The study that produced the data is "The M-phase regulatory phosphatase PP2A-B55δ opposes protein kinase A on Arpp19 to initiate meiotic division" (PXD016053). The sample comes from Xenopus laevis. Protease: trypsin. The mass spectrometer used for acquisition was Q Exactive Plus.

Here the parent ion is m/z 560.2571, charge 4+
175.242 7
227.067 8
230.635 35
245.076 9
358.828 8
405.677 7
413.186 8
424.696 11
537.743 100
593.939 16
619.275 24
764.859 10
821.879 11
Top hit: EDITHNYKYPEGSEDERR (confidence 0.90)
Mods: none
Formula: C94H140N28O36
Calculated mass: 2236.9985 Da
Matched intensity: 94%
Bonds covered: 8 of 17
Precursor neutral mass: 2236.999 Da
Stretches of unproven order: E1-D2, I3-T4, Y7-K8, P10-E11, G12-D15, E16-R18
Fragment matches: y3^2+ at 230.635, y7^2+ at 424.696, y9^2+ at 537.743, y9^3+ at 358.828, y10^2+ at 619.275, y10^3+ at 413.186, y12^2+ at 764.859, y13^2+ at 821.879, y14^3+ at 593.939, b2 at 245.076, b2-18 at 227.067